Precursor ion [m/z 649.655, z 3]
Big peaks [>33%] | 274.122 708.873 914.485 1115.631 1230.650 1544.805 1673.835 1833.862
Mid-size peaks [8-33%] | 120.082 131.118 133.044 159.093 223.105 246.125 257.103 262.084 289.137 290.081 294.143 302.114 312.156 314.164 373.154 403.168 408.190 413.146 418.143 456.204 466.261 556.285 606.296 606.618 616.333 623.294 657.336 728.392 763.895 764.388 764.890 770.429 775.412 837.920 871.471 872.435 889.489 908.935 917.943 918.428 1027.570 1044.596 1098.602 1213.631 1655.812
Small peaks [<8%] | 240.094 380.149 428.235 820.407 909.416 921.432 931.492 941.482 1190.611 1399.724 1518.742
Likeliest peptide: IC[Carbamidomethyl]EQWDALGSLTQNRR
Probability: 99%
Cleavages seen: 8 of 15
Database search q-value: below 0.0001
Assigned peaks:
  133.044 imm C(cam)
  159.093 imm W
  246.125 a2+
  274.122 b2+
  290.081 internal C[Carbamidomethyl]E
  302.114 internal WD
  373.154 internal WDA
  403.168 b3+
  418.143 internal C[Carbamidomethyl]EQ
  428.235 y3-NH3+
  466.261 y8++
  556.285 y4-NH3+
  657.336 y5-NH3+
  708.873 y12++
  763.895 y13-H2O++
  764.388 y13-NH3++
  770.429 y6-NH3+
  908.935 y15-NH3++
  914.485 y8-NH3+
  931.492 y8+
  1027.570 y9-NH3+
  1044.596 y9+
  1098.602 y10-NH3+
  1115.631 y10+
  1213.631 y11-NH3+
  1230.650 y11+
  1399.724 y12-NH3+
  1544.805 y13+
  1655.812 y14-H2O+
  1673.835 y14+
  1833.862 y15+

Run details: Source organism: Cyprinus carpio. The proteins were cleaved with trypsin. Instrument: TripleTOF 5600.